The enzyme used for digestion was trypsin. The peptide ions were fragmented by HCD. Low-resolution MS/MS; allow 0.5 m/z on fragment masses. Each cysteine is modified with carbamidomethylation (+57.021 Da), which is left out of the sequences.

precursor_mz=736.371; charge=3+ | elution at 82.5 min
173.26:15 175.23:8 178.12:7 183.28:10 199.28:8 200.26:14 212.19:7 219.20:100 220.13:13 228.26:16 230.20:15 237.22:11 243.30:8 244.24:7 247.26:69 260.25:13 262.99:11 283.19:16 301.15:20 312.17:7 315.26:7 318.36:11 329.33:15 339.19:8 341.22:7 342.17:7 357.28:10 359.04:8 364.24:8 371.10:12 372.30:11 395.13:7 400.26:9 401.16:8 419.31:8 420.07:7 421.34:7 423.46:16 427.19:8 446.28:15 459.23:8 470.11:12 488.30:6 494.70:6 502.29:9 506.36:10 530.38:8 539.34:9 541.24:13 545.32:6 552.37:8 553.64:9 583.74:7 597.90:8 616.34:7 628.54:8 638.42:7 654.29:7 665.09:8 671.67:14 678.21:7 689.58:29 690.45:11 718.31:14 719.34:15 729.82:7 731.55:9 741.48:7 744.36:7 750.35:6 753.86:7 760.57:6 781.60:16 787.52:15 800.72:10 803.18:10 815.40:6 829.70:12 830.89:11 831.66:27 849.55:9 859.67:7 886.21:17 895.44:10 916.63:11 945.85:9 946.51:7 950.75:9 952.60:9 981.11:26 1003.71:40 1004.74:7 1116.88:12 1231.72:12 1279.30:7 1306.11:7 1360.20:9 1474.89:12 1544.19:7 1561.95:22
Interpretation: FVATQVSDQDISNIHEYLK 99%
Mods: none | Matched intensity: 40% | Protein: C-type cytochrome, putative (DR_2095, Q9RSM9) | Neutral mass: 2206.091 Da | Residues the ladder does not order: F1-V2, Q5-V6, D8-Q9, N13-I14, L18-K19
Fragment ions: 219.20 = a2, 243.30 = y2-NH3, 247.26 = b2, 260.25 = y2, 318.36 = b3, 419.31 = b4, 423.46 = y3, 530.38 = b5-NH3, 552.37 = y4, 628.54 = b6-H2O, 689.58 = y5, 690.45 = y5 iso1, 781.60 = y13^2+, 886.21 = y15-H2O^2+, 895.44 = y15^2+, 916.63 = y7, 945.85 = y16^2+, 981.11 = y17^2+, 1003.71 = y8, 1004.74 = y8 iso1, 1116.88 = y9, 1231.72 = y10, 1474.89 = y12, 1561.95 = y13